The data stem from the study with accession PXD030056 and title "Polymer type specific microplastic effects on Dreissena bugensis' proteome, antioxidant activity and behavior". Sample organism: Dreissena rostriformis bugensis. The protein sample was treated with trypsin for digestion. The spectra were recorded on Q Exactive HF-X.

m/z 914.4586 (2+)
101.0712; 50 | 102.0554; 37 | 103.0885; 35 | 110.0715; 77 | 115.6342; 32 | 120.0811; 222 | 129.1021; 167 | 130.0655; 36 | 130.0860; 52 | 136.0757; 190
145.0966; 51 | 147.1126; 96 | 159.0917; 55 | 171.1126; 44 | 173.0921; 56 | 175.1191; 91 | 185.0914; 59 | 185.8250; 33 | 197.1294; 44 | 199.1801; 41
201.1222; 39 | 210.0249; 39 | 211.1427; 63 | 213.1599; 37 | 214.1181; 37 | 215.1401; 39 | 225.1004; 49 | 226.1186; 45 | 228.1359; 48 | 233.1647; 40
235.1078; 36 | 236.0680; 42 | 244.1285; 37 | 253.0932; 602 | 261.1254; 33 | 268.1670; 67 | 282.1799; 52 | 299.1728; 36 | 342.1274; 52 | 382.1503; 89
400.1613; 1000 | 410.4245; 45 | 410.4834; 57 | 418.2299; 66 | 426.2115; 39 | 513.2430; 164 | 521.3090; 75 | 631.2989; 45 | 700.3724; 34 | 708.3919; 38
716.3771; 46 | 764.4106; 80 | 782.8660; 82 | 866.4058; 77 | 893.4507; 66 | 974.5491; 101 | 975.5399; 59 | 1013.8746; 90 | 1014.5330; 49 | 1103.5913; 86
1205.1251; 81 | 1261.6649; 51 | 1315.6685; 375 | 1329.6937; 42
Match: DHFIPDEPLGWAFGVK
Estimated confidence: 99%
Matched intensity: 63%
Fragment matches:
m/z 102.0554: imm(E)
m/z 110.0715: imm(H)
m/z 120.0811: imm(F)
m/z 129.1021: y1-H2O
m/z 130.0860: y1-NH3
m/z 147.1126: y1
m/z 159.0917: imm(W)
m/z 171.1126: internal LG
m/z 211.1427: internal IP
m/z 225.1004: a2
m/z 253.0932: b2
m/z 268.1670: internal PLG
m/z 342.1274: internal PDE
m/z 382.1503: b3-H2O
m/z 400.1613: b3
m/z 513.2430: b4
m/z 521.3090: y5
m/z 764.4106: y7
m/z 782.8660: b14-H2O 2+
m/z 974.5491: y9
m/z 1103.5913: y10
m/z 1315.6685: y12